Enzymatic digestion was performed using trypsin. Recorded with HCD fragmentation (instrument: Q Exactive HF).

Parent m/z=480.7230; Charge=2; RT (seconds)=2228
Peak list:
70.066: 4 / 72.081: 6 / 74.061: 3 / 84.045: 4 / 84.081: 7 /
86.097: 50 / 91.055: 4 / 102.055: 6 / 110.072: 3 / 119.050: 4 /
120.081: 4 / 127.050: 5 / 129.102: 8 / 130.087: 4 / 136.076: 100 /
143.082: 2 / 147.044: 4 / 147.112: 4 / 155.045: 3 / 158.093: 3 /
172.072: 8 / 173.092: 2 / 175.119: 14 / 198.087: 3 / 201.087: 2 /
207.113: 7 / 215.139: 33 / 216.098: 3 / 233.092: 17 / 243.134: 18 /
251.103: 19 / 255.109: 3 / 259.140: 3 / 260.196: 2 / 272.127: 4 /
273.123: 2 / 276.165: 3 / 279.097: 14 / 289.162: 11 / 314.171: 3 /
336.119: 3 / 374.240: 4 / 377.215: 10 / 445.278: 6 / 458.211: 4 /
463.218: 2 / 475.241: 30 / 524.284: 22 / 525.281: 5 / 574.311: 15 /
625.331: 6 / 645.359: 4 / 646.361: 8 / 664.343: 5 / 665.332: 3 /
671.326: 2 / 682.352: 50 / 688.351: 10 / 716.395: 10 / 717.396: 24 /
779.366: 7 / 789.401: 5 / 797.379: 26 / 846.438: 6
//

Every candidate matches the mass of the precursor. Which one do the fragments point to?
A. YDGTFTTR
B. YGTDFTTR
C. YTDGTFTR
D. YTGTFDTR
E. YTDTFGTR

Answer A: YDGTFTTR.

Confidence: 99%
Explained peaks:
* 175.119 = y1
* 276.165 = y2
* 377.215 = y3
* 524.284 = y4
* 625.331 = y5
* 682.352 = y6
* 797.379 = y7
* 279.097 = b2
* 336.119 = b3
* 158.093 = y1-NH3
* 259.140 = y2-NH3
* 664.343 = y6-H2O
* 665.332 = y6-NH3
* 779.366 = y7-H2O
* 251.103 = a2
* 74.061 = imm(T)
* 120.081 = imm(F)
* 136.076 = imm(Y)
Looks chimeric with: LEAAEANLK (2+, m/z 479.76): y1 147.112, b2 243.134, y2 260.196, b3 314.171, y3 374.240, y4 445.278, y6 645.359, y7 716.395